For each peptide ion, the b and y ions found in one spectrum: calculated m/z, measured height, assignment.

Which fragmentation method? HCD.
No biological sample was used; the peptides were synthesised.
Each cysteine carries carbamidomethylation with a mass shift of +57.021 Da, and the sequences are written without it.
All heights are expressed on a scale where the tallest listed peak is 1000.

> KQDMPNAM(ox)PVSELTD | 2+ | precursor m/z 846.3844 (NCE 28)
(134.045, 152) <y1>
(235.092, 1000) <y2>
(257.161, 58) <b2>
(348.177, 186) <y3>
(372.188, 107) <b3>
(393.184, 46) <b7++>
(466.702, 177) <b8++>
(477.219, 45) <y4>
(503.228, 540) <b4>
(515.228, 60) <b9++>
(564.251, 104) <y5>
(564.762, 231) <b10++>
(608.278, 103) <b11++>
(663.320, 12) <y6>
(672.800, 193) <b12++>
(714.324, 129) <b6>
(729.342, 220) <b13++>
(760.372, 612) <y7>
(779.866, 224) <b14++>
(785.361, 236) <b7>
(907.408, 72) <y8>
(932.396, 953) <b8>
(978.445, 17) <y9>
(1092.488, 17) <y10>
(1128.518, 325) <b10>
(1189.541, 142) <y11>
(1215.550, 75) <b11>
(1344.592, 131) <b12>
(1457.676, 30) <b13>

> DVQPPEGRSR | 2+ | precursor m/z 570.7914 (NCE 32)
(175.119, 76) <y1>
(215.103, 162) <b2>
(262.151, 22) <y2>
(343.161, 113) <b3>
(351.188, 44) <y6++>
(399.714, 1000) <y7++>
(440.214, 18) <b4>
(440.220, 18) <b8++>
(463.744, 182) <y8++>
(475.274, 113) <y4>
(513.278, 866) <y9++>
(604.316, 15) <y5>
(701.369, 115) <y6>
(798.422, 520) <y7>
(966.464, 25) <b9>

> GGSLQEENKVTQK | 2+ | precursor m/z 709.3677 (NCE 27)
(147.113, 299) <y1>
(202.082, 199) <b3>
(275.171, 261) <y2>
(315.166, 277) <b4>
(376.219, 799) <y3>
(443.225, 147) <b5>
(475.287, 228) <y4>
(552.288, 310) <y9++>
(572.267, 160) <b6>
(603.382, 111) <y5>
(608.830, 480) <y10++>
(636.315, 34) <b12++>
(652.346, 340) <y11++>
(680.857, 122) <y12++>
(717.425, 293) <y6>
(846.468, 464) <y7>
(943.448, 139) <b9>
(975.511, 1000) <y8>
(1042.516, 672) <b10>
(1103.569, 624) <y9>
(1143.564, 354) <b11>
(1271.623, 233) <b12>

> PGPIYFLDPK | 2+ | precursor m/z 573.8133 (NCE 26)
(147.113, 50) <y1>
(155.081, 87) <b2>
(244.166, 1000) <y2>
(252.134, 15) <b3>
(359.193, 36) <y3>
(365.218, 76) <b4>
(472.277, 37) <y4>
(496.776, 231) <y8++>
(528.282, 69) <b5>
(619.345, 62) <y5>
(675.350, 36) <b6>
(782.408, 129) <y6>
(788.434, 32) <b7>
(895.492, 17) <y7>
(903.461, 509) <b8>
(992.545, 65) <y8>
(1049.567, 95) <y9>

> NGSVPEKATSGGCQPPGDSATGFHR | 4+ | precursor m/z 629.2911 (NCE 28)
(172.072, 106) <b2>
(175.119, 26) <y1>
(258.638, 5) <y4++>
(259.104, 103) <b3>
(309.161, 19) <y5++>
(312.178, 18) <y2>
(358.172, 46) <b4>
(381.184, 71) <y11+++>
(388.196, 23) <y7++>
(445.709, 6) <y8++>
(459.246, 10) <y3>
(474.220, 39) <y9++>
(477.214, 17) <y13+++>
(516.268, 45) <y4>
(522.747, 97) <y10++>
(543.265, 8) <b12++>
(571.273, 1000) <y11++>
(617.315, 54) <y5>
(623.280, 26) <b13++>
(635.302, 26) <y12++>
(644.299, 10) <y19+++>
(687.309, 19) <b14++>
(687.313, 19) <y20+++>
(688.353, 24) <y6>
(719.664, 439) <y21+++>
(752.687, 65) <y22+++>
(772.339, 28) <y15++>
(775.385, 50) <y7>
(781.698, 23) <y23+++>
(783.400, 10) <b8>
(800.705, 19) <y24+++>
(815.855, 32) <y16++>
(866.379, 16) <y17++>
(884.447, 13) <b9>
(890.411, 22) <y8>
(901.897, 12) <y18++>
(947.433, 43) <y9>
(965.945, 9) <y19++>
(971.479, 8) <b10>
(1044.486, 108) <y10>
(1078.993, 9) <y21++>
(1141.538, 97) <y11>
(1245.553, 6) <b13>
(1373.611, 8) <b14>

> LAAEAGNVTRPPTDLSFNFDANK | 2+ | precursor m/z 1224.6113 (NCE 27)
(147.113, 49) <y1>
(261.156, 257) <y2>
(332.193, 670) <y3>
(385.208, 54) <b4>
(447.220, 263) <y4>
(456.245, 66) <b5>
(594.288, 135) <y5>
(627.310, 96) <b7>
(708.331, 198) <y6>
(726.378, 111) <b8>
(827.426, 60) <b9>
(855.400, 121) <y7>
(861.926, 37) <y15++>
(942.432, 112) <y8>
(968.482, 43) <y17++>
(983.527, 1000) <b10>
(996.992, 93) <y18++>
(1001.505, 52) <b19++>
(1032.511, 271) <y19++>
(1055.516, 607) <y9>
(1059.019, 69) <b20++>
(1094.537, 56) <b21++>
(1097.032, 108) <y20++>
(1132.551, 227) <y21++>
(1151.559, 135) <b22++>
(1168.069, 70) <y22++>
(1393.707, 681) <b14>
(1465.696, 420) <y13>
(1506.791, 167) <b15>
(1593.823, 89) <b16>
(1621.797, 71) <y14>
(1722.845, 124) <y15>
(1740.891, 116) <b17>
(1854.934, 97) <b18>

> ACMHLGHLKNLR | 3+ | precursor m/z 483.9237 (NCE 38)
(175.119, 497) <y1>
(232.075, 370) <b2>
(288.203, 126) <y2>
(322.216, 90) <y5++>
(390.746, 238) <y6++>
(402.246, 435) <y3>
(419.256, 200) <y7++>
(475.798, 256) <y8++>
(500.174, 33) <b4>
(530.341, 876) <y4>
(544.328, 474) <y9++>
(609.848, 218) <y10++>
(613.258, 36) <b5>
(643.425, 573) <y5>
(670.280, 48) <b6>
(689.863, 81) <y11++>
(780.484, 159) <y6>
(837.505, 1000) <y7>
(950.589, 520) <y8>
(1087.648, 44) <y9>

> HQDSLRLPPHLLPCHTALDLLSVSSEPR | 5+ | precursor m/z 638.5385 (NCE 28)
(175.119, 70) <y1>
(266.125, 58) <b2>
(272.172, 393) <y2>
(288.143, 28) <y5++>
(394.544, 41) <b10+++>
(401.214, 51) <y3>
(432.239, 70) <b11+++>
(469.933, 98) <b12+++>
(474.257, 29) <b8++>
(488.246, 178) <y4>
(522.783, 38) <b9++>
(551.791, 153) <y10++>
(575.278, 705) <y5>
(591.312, 105) <b10++>
(601.314, 39) <b15+++>
(634.997, 68) <b16+++>
(647.854, 101) <b11++>
(658.676, 105) <b17+++>
(674.347, 183) <y6>
(696.370, 92) <b18+++>
(704.396, 127) <b12++>
(734.713, 1000) <b19+++>
(761.379, 437) <y7>
(772.407, 231) <b20+++>
(850.453, 32) <b7>
(874.463, 75) <y8>
(901.468, 43) <b15++>
(1101.565, 51) <b19++>
(1102.574, 100) <y10>

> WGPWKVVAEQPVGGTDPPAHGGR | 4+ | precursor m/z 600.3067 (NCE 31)
(175.119, 28) <y1>
(213.614, 15) <y4++>
(232.140, 11) <y2>
(244.108, 38) <b2>
(289.162, 57) <y3>
(297.659, 95) <y6++>
(322.158, 19) <y10+++>
(341.161, 19) <b3>
(341.165, 19) <y11+++>
(346.185, 1000) <y7++>
(403.699, 22) <y8++>
(406.539, 138) <y13+++>
(426.221, 56) <y4>
(454.223, 28) <y9++>
(462.758, 10) <b8++>
(482.733, 34) <y10++>
(492.239, 9) <y15+++>
(497.258, 48) <y5>
(511.244, 254) <y11++>
(527.240, 240) <b4>
(560.778, 89) <y12++>
(581.964, 10) <y18+++>
(591.309, 67) <b10++>
(594.311, 145) <y6>
(609.305, 299) <y13++>
(639.835, 11) <b11++>
(673.334, 17) <y14++>
(689.369, 13) <b12++>
(691.363, 431) <y7>
(754.404, 45) <b6>
(806.390, 33) <y8>
(853.472, 41) <b7>
(924.509, 43) <b8>
(1021.481, 66) <y11>
(1053.552, 63) <b9>
(1181.610, 66) <b10>

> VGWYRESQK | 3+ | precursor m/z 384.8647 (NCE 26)
(147.113, 61) <y1>
(157.097, 36) <b2>
(275.171, 6) <y2>
(324.177, 5) <y5++>
(362.203, 22) <y3>
(405.709, 64) <y6++>
(491.246, 10) <y4>
(498.749, 172) <y7++>
(527.259, 1000) <y8++>
(647.347, 20) <y5>
(810.410, 69) <y6>
(878.416, 5) <b7>

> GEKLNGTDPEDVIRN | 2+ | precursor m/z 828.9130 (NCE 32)
(133.061, 37) <y1>
(187.071, 37) <b2>
(289.162, 79) <y2>
(315.166, 89) <b3>
(402.246, 55) <y3>
(428.250, 298) <b4>
(501.314, 178) <y4>
(542.293, 103) <b5>
(599.315, 50) <b6>
(616.341, 79) <y5>
(735.881, 161) <y13++>
(762.886, 56) <b14++>
(815.389, 186) <b8>
(842.437, 1000) <y7>
(957.464, 141) <y8>
(1058.511, 78) <y9>
(1115.533, 321) <y10>
(1156.512, 33) <b11>
(1229.576, 426) <y11>
(1342.660, 189) <y12>

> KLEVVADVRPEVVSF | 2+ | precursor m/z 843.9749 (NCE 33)
(166.086, 95) <y1>
(242.186, 203) <b2>
(253.118, 204) <y2>
(352.187, 19) <y3>
(371.229, 243) <b3>
(451.255, 6) <y4>
(470.297, 261) <b4>
(505.803, 12) <b9++>
(569.366, 166) <b5>
(618.851, 106) <b11++>
(640.403, 67) <b6>
(668.385, 179) <b12++>
(677.350, 58) <y6>
(717.919, 209) <b13++>
(755.430, 157) <b7>
(761.435, 92) <b14++>
(833.452, 104) <y7>
(854.498, 31) <b8>
(932.520, 1000) <y8>
(1010.599, 79) <b9>
(1047.547, 248) <y9>
(1118.584, 593) <y10>
(1217.652, 638) <y11>
(1236.695, 37) <b11>
(1316.721, 334) <y12>
(1335.763, 48) <b12>
(1434.832, 48) <b13>
(1445.763, 478) <y13>
(1558.848, 217) <y14>

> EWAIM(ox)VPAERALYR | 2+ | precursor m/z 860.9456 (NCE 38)
(175.119, 1000) <y1>
(316.129, 722) <b2>
(338.182, 90) <y2>
(387.166, 821) <b3>
(488.272, 389) <y8++>
(500.250, 105) <b4>
(522.303, 246) <y4>
(537.806, 202) <y9++>
(678.405, 87) <y5>
(975.537, 525) <y8>
(1074.605, 106) <y9>